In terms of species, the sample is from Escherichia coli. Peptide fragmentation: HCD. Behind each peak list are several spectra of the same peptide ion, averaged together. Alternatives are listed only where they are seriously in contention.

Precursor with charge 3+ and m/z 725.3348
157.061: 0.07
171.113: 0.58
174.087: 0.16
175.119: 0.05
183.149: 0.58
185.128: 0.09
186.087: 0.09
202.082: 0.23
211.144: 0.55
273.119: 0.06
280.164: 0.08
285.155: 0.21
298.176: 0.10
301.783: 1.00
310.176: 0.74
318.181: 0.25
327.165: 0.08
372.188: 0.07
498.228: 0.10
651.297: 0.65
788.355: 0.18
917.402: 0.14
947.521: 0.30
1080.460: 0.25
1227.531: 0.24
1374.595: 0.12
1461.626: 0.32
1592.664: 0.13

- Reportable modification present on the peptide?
  Modifications to report: none.

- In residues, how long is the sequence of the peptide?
  Peptide length = 18 residues.

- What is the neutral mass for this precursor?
  2172.983 Da, which is the difference m/z − 1.00728 multiplied by 3.

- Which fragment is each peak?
  y(2) +YK = 310.176, y(5) +PED = 651.297, y(6) +H = 788.355, y(7) +E = 917.402, y(8) +Y = 1080.460, y(9) +F = 1227.531, y(10) +F = 1374.595, y(11) +S = 1461.626, y(12) +M = 1592.664, b(2) +VA = 171.113, b(3) +N = 285.155, b(4) +S = 372.188, NS-CO internal = 174.087, PL-CO internal = 183.149, AN internal = 186.087, NS internal = 202.082, PL internal = 211.144, ANS internal = 273.119, SPL-H2O internal = 280.164, SPL internal = 298.176

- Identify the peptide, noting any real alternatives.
  VANSPLMSFFYEHPEDYK - high, 99%

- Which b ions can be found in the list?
  b2, b3 and b4.